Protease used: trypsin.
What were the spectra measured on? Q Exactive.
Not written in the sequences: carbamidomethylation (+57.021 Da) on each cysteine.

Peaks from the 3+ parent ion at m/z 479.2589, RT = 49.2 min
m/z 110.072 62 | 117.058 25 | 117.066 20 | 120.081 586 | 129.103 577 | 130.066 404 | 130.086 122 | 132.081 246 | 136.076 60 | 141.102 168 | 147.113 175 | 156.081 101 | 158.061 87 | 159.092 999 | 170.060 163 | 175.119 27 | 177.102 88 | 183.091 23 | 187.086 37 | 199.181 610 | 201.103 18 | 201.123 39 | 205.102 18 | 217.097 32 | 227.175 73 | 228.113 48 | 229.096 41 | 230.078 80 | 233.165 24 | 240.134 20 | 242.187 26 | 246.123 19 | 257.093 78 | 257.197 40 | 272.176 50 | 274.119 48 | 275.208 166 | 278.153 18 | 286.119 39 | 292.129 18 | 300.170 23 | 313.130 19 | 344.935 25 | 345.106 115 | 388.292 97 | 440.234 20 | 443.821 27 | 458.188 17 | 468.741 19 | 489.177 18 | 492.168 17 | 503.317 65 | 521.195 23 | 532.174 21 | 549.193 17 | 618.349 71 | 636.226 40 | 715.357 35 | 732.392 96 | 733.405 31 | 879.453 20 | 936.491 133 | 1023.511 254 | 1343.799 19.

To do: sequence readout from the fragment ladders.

The 3+ precursor ion, m/z 479.2589, has neutral mass 1434.755 Da.

y ladder as read from the C-terminus, with water plus a proton (19.018) as the base:
y1 147.113: +128.095 = K
y2 275.208: +128.095 = K
y3 388.292: +113.084 = L/I
y4 503.317: +115.025 = D
y5 618.349: +115.032 = D
y6 732.392: +114.043 = N
y7 879.453: +147.061 = F
y8 936.491: +57.038 = G
y9 1023.511: +87.020 = S
The whole peptide (MH+) lies 412.25 above the last y ion, matching an unresolved gap

What the steps support is [gap 412.25]SGFNDDLKK; they leave the rest open. Leu and Ile weigh the same, so both are written L.

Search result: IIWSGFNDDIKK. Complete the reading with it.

IIW accounts for the 412.25 gap (calc. 412.247).
Its calculated mass is 1434.751 Da, and the precursor gives 1434.755.

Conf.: almost certain, 99%
Labelled peaks: {"120.081": "imm F", "129.103": "y1-18", "130.086": "y1-17", "147.113": "y1", "159.092": "imm W", "199.181": "a2", "227.175": "b2", "230.078": "internal-ND", "242.187": "internal-IK", "246.123": "internal-WS-28", "257.197": "y2-18", "272.176": "internal-IW-28", "274.119": "internal-WS", "275.208": "y2", "292.129": "internal-SGF", "300.170": "internal-IW", "345.106": "internal-NDD", "388.292": "y3", "440.234": "y7^2+", "458.188": "internal-NDDI", "468.741": "y8^2+", "503.317": "y4", "618.349": "y5", "715.357": "y6-17", "732.392": "y6", "879.453": "y7", "936.491": "y8", "1023.511": "y9"}